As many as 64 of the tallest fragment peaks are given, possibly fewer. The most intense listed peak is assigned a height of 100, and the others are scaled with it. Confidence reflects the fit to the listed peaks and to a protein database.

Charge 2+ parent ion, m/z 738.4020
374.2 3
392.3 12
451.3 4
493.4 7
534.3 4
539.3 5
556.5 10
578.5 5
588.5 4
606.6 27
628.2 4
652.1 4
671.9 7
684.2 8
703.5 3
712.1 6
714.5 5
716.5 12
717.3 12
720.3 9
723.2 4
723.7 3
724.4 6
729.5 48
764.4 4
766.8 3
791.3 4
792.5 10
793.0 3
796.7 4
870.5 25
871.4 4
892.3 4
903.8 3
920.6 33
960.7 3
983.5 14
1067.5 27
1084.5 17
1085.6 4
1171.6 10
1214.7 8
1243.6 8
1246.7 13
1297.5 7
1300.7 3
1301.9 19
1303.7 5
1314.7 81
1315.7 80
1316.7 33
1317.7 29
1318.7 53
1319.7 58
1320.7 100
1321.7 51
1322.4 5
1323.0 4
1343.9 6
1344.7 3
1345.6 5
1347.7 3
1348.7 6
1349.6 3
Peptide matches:
#1 (+304.21)-STIWQFFSR, very high
Modifications: a TMTpro tag on the N-terminus
Formula: C64[13C]7H103N15[15N]2O17
Mass error: +0.1 ppm
Intensity explained: 30%
Cleavages seen: 8 of 8
From protein: C-Jun-amino-terminal kinase-interacting protein 3 (Mapk8ip3, Q9ESN9)
Position in protein: 571-579
Organism: Mus musculus
Precursor neutral mass: 1474.789 Da
Residues the ladder does not order: none
Interpreted peaks: 392.3 is b1 | 493.4 is b2 | 539.3 is y4-NH3 | 556.5 is y4 | 578.5 is a3 | 588.5 is b3-H2O | 606.6 is b3 | 684.2 is y5 | 729.5 is parent-H2O(2+) | 792.5 is b4 | 870.5 is y6 | 871.4 is y6 13C | 920.6 is b5 | 983.5 is y7 | 1067.5 is b6 | 1084.5 is y8 | 1085.6 is y8 13C | 1214.7 is b7 | 1301.9 is b8

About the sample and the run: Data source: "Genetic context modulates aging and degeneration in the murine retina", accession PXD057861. Sampled organism(s): Mus musculus. Recorded for this sample: material: retina; mixed conditions: nine mouse strains at 4, 12 and 18 months, both sexes, plus pooled carrier channel. Digestion of the proteins employed trypsin. Fragment spectra were generated by CID and measured on Orbitrap Eclipse. Fragment tolerance: 0.5 m/z.